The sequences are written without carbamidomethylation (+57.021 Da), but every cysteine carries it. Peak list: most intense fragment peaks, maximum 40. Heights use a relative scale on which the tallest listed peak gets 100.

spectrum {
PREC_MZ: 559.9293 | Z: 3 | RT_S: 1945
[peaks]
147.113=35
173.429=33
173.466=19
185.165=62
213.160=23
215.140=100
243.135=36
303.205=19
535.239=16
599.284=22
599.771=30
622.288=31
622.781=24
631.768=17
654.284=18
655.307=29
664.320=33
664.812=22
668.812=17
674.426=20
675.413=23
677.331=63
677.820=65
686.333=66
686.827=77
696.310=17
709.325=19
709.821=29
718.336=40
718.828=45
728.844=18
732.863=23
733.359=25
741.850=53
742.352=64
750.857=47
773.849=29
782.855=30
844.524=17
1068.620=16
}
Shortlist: unassigned
Measured neutral mass: 1676.766 Da

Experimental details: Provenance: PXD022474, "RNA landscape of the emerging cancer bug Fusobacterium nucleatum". The analysed material came from Fusobacterium nucleatum subsp. nucleatum ATCC 23726. Sample conditions: strain: ATCC 23726. Protease for the digest: trypsin. Acquired on Orbitrap Fusion with HCD.